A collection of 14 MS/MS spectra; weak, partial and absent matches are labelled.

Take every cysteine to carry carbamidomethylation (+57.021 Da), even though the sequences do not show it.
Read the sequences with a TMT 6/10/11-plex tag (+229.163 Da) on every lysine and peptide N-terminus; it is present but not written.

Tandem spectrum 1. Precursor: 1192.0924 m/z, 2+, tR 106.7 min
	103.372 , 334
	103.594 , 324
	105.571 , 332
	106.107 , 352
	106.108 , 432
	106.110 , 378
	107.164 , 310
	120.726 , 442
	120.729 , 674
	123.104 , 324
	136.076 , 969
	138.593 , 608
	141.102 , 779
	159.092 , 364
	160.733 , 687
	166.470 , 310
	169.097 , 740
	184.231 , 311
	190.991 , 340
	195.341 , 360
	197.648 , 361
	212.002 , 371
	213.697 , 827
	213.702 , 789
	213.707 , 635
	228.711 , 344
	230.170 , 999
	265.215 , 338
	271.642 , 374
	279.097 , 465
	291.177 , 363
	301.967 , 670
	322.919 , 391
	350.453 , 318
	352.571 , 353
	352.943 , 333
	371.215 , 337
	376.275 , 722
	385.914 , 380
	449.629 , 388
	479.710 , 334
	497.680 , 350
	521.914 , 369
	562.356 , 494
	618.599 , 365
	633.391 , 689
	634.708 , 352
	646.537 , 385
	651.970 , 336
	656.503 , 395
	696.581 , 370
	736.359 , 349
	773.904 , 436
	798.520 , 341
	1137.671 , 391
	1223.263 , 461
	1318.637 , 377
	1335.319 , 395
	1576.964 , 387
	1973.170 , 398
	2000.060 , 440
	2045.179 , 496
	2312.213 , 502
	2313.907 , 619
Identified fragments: no assignments
Proposed peptides: not identified

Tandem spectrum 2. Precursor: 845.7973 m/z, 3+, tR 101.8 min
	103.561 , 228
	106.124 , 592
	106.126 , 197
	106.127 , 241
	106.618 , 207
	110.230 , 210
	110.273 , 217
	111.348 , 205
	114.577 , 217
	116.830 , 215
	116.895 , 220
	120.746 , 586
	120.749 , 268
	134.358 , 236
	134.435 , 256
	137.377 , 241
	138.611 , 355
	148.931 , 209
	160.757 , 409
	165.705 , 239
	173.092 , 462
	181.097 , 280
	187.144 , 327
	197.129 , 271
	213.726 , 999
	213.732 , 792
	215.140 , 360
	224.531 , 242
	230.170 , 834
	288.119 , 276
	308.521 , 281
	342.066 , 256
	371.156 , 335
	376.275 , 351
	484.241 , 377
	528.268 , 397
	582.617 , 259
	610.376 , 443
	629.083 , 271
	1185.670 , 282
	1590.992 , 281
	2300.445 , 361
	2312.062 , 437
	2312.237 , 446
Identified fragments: no assignments
Proposed peptides: not identified

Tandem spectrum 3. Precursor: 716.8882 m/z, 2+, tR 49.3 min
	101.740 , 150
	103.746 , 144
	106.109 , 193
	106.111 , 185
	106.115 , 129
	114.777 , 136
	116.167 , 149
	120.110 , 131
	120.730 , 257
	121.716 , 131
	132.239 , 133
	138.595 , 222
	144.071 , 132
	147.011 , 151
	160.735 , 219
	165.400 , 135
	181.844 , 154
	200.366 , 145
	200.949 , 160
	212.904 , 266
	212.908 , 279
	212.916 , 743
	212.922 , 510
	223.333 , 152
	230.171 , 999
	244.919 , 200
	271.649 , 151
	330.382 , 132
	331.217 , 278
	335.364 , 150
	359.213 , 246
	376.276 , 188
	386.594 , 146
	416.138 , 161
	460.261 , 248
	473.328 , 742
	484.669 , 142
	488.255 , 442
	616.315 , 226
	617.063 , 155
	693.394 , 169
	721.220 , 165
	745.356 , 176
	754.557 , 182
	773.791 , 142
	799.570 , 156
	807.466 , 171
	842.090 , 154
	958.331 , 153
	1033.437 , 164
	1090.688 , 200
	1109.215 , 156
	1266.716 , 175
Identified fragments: intact tag at 230.171, a1 at 331.217, b1 at 359.213, y1 at 376.276, a2 at 460.261, y2 at 473.328, b2 at 488.255, b3 at 616.315, b4 at 745.356
Proposed peptides:
#1 EEQESQPK | 80%
#2 something unlisted | 20%

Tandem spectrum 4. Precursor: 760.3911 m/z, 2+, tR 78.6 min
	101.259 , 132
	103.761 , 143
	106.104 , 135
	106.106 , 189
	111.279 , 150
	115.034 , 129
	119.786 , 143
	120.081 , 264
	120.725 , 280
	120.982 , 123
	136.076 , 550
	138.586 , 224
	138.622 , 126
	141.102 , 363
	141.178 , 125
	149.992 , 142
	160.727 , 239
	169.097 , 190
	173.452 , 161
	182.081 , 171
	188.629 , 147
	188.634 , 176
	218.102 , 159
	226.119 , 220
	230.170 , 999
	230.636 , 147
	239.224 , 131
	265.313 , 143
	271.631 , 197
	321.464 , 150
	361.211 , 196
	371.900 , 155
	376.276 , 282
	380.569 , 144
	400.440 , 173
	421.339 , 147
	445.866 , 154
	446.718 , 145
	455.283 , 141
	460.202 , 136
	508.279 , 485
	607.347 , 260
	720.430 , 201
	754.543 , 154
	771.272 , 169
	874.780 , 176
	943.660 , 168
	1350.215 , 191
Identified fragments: no assignments
Proposed peptides: no confident match

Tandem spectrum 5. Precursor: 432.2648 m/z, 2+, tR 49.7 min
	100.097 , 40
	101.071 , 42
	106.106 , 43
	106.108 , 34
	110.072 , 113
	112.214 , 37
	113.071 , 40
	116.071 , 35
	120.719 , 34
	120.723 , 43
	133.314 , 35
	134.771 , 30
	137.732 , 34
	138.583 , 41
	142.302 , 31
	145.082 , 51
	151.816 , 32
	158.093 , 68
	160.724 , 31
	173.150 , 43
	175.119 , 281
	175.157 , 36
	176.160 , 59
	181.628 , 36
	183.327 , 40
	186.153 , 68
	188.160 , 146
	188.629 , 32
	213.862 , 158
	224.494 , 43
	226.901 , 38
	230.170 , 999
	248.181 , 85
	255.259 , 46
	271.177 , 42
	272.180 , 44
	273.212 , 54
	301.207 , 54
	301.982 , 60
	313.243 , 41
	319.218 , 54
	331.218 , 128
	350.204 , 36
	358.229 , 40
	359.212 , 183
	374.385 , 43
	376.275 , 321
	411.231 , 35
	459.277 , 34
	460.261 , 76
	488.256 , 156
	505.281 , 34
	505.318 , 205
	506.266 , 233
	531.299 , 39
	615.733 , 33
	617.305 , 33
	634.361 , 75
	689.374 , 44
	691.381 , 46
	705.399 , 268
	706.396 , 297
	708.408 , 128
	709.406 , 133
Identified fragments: no assignments
Proposed peptides: unidentified

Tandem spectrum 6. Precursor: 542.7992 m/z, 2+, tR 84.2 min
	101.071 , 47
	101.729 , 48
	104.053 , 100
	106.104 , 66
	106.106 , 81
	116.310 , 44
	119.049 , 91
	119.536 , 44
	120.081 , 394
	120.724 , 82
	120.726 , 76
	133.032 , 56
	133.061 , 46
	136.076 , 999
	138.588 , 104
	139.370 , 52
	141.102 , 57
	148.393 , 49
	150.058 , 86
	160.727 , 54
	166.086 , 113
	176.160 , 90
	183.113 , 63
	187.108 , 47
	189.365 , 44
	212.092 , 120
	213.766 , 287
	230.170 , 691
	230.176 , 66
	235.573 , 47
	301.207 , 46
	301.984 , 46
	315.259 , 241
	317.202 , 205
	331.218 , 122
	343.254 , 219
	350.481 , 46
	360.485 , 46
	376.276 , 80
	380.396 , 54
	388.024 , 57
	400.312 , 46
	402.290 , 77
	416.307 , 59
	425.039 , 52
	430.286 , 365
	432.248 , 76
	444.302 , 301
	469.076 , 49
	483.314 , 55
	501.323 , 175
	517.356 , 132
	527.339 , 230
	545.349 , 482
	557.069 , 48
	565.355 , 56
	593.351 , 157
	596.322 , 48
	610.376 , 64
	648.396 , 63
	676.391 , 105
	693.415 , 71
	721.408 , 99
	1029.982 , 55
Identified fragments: no assignments
Proposed peptides: unknown

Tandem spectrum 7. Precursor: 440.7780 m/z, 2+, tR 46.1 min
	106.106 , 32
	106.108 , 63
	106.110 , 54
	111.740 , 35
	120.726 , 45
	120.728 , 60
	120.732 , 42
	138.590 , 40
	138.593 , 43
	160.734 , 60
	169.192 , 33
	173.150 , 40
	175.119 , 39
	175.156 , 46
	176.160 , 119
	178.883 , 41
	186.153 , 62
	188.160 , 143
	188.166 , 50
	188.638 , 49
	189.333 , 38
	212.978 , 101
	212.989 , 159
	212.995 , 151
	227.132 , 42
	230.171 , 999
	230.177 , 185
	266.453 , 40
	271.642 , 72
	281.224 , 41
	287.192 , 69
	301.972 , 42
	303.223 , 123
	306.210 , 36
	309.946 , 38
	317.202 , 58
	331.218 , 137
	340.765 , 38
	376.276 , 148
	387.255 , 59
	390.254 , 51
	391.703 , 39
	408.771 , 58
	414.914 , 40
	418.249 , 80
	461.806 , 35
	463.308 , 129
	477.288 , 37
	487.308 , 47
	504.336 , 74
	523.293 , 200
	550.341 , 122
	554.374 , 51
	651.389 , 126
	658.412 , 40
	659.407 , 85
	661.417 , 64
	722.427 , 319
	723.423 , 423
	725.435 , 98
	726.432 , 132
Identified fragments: no assignments
Proposed peptides: no confident match

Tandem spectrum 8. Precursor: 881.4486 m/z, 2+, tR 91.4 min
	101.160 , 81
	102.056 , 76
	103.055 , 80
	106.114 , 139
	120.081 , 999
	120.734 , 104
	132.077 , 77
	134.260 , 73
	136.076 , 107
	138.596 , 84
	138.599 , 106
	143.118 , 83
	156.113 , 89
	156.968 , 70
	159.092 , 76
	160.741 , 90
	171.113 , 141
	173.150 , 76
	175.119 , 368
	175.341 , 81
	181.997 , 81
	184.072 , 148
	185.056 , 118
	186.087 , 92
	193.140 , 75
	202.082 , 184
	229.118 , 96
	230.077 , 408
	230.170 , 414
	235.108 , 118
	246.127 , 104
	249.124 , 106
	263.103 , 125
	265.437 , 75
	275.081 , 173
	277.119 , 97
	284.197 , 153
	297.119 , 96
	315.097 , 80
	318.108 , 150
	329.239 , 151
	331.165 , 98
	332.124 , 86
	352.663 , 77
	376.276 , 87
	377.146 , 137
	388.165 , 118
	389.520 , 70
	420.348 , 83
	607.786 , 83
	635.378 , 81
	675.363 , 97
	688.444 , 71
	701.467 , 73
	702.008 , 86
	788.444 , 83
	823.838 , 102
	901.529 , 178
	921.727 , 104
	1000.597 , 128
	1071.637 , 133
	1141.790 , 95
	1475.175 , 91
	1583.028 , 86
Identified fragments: no assignments
Proposed peptides: none found

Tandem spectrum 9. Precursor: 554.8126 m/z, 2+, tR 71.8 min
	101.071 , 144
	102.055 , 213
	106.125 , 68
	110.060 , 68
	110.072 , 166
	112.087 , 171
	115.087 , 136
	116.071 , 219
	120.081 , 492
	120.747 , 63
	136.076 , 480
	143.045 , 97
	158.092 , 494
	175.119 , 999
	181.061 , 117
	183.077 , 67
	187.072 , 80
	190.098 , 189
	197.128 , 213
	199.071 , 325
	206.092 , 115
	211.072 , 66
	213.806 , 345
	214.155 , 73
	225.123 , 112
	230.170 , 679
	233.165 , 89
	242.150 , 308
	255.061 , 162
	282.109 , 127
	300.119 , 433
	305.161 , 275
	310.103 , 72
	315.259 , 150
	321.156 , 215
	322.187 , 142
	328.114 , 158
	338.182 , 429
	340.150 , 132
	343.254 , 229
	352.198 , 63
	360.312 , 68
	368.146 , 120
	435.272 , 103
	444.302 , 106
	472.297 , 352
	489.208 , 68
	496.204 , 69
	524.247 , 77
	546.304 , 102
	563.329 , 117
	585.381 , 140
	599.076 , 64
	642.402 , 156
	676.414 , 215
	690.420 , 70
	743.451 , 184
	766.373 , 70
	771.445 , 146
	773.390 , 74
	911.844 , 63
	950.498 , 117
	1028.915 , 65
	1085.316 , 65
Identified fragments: immonium E at 102.055, immonium R-NH3 at 112.087, immonium Y at 136.076, y1-NH3 at 158.092, y1 at 175.119, intact tag at 230.170, a1 at 315.259, y2-NH3 at 321.156, y2 at 338.182, b1 at 343.254, a2 at 444.302, b2 at 472.297, y4 at 524.247, p-NH3(2+) at 546.304, b3 at 585.381, b4 at 642.402, a5 at 743.451, y6 at 766.373, b5 at 771.445
Proposed peptides:
#1 LEIGEYR | 90%
Modifications: only the fixed ones; Molecular formula: C47[13C]4H82N11[15N]O15; Order taken from the database: none

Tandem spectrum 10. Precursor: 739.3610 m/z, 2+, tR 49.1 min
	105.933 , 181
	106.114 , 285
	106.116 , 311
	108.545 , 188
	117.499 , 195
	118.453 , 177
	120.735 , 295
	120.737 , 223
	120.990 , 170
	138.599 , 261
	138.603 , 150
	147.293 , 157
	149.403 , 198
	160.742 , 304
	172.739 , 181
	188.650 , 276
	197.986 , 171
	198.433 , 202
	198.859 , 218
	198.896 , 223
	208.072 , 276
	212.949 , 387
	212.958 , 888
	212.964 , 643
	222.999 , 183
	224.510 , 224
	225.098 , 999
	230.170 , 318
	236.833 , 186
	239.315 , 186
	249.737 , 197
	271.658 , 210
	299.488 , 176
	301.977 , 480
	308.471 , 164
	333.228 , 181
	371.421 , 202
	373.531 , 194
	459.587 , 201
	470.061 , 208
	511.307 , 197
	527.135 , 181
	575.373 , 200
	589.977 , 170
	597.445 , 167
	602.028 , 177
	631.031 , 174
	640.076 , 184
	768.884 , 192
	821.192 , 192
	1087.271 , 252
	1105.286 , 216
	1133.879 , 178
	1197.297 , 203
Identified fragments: no assignments
Proposed peptides: unassigned

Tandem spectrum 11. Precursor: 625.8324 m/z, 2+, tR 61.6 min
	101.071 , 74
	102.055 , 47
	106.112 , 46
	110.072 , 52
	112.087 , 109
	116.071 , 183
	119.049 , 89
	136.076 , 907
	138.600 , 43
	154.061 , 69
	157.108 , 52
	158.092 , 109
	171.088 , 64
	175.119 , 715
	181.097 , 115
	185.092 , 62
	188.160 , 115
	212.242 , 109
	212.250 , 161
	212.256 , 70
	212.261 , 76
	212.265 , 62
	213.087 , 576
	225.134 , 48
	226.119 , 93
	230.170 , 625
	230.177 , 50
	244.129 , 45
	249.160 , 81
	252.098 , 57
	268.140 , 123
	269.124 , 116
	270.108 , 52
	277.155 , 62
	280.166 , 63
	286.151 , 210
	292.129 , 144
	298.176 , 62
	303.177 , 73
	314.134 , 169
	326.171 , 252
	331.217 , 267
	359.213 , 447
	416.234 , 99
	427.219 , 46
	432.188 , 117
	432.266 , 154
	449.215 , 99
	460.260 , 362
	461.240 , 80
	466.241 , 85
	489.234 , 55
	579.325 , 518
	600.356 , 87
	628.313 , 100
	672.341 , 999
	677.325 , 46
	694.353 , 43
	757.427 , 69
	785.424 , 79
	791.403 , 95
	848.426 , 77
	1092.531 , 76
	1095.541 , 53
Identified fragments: immonium Q at 101.071, immonium E at 102.055, immonium R-NH3 at 112.087, immonium Y at 136.076, y1-H2O at 157.108, y1-NH3 at 158.092, y1 at 175.119, internal-PD-CO at 185.092, internal-PD at 213.087, intact tag at 230.170, internal-LY-CO at 249.160, internal-LY at 277.155, y2-NH3 at 286.151, internal-YQ at 292.129, y2 at 303.177, internal-PDL at 326.171, b1 at 331.217, a2 at 432.266, y3-NH3 at 449.215, b2 at 460.260, y3 at 466.241, internal-PDLY at 489.234, y4 at 579.325, b4 at 672.341, y5-NH3 at 677.325, y5 at 694.353, a5 at 757.427, b5 at 785.424, y6 at 791.403
Proposed peptides:
#1 TEPDLYQR | 50%
#2 ETPDLYQR | 40%

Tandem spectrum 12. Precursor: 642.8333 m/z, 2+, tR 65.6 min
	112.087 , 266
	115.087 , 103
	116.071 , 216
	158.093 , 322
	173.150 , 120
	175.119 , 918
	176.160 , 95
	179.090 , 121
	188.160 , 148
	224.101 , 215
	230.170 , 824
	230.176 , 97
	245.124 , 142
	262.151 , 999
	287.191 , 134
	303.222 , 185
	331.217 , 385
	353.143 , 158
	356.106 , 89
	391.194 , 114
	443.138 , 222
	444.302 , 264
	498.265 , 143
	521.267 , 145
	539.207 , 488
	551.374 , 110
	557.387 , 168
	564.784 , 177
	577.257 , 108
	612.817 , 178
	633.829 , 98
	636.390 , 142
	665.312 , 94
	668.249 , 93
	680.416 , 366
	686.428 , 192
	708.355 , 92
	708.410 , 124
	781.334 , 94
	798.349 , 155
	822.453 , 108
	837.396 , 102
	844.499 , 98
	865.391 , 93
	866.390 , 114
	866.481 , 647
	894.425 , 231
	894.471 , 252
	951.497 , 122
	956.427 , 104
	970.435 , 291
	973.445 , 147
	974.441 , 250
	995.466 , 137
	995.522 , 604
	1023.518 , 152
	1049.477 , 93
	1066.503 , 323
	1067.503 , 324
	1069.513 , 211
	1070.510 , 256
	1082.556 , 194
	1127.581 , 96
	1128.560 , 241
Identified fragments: no assignments
Proposed peptides: no confident match

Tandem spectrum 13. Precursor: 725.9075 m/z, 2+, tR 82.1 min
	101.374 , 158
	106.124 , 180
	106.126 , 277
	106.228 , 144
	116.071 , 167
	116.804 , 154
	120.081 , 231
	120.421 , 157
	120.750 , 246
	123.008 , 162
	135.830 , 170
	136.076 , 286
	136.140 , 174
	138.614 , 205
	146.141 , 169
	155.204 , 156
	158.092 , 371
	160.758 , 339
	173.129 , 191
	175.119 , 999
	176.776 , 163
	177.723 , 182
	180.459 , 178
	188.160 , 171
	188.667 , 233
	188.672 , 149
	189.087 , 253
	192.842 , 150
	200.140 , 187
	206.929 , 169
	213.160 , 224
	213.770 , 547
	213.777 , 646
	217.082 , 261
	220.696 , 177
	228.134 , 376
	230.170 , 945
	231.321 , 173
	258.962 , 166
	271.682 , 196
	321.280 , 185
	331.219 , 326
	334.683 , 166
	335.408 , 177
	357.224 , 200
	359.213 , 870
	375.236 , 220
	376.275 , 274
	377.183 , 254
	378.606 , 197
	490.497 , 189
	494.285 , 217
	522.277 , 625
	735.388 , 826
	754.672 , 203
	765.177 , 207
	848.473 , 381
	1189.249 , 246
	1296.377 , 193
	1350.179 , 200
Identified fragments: immonium Y at 136.076, y1-NH3 at 158.092, y1 at 175.119, intact tag at 230.170, a1 at 331.219, y3-H2O at 357.224, b1 at 359.213, y3 at 375.236, internal-YVN at 377.183, a2 at 494.285, b2 at 522.277, b4 at 735.388, b5 at 848.473
Proposed peptides:
#1 EYVNLVESIR | 75%
#2 something unlisted | 25%

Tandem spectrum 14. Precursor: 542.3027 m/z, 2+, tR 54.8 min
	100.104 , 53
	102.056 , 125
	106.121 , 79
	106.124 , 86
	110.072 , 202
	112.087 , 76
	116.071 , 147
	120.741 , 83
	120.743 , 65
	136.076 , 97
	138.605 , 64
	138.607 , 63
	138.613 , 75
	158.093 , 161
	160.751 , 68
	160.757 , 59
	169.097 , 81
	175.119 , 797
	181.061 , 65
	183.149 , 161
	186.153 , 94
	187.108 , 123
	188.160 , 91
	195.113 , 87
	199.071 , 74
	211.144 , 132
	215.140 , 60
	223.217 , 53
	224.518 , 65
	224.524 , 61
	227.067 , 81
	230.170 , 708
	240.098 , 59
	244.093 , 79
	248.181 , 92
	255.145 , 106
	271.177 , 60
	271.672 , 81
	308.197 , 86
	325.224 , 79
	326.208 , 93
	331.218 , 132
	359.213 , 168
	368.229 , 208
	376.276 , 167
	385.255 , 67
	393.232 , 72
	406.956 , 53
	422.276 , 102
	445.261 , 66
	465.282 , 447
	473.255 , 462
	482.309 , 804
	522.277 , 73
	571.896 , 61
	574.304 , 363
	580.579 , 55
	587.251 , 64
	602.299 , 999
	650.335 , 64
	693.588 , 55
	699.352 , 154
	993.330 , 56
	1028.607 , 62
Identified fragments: immonium E at 102.056, immonium R-NH3 at 112.087, y1-NH3 at 158.093, y1 at 175.119, internal-PI-CO at 183.149, internal-PP at 195.113, internal-PI at 211.144, intact tag at 230.170, internal-NE at 244.093, y2-NH3 at 271.177, internal-PPI at 308.197, a1 at 331.218, b1 at 359.213, y3-NH3 at 368.229, y3 at 385.255, a2 at 445.261, y4-NH3 at 465.282, b2 at 473.255, y4 at 482.309, a3 at 574.304, b3 at 602.299, b4 at 699.352
Proposed peptides:
#1 ENEPPIR | 65%
#2 something unlisted | 35%

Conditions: Sample source (organism): Drosophila melanogaster. Sample details: material: whole embryos; time: 3-5 h after egg laying (post-MZT); extract: iPOND streptavidin pull-down of EdU-labelled nascent chromatin; multiplexed conditions: EdU pulse and thymidine chase replicates. Protein cleavage by trypsin. The technique used to fragment the peptides was HCD.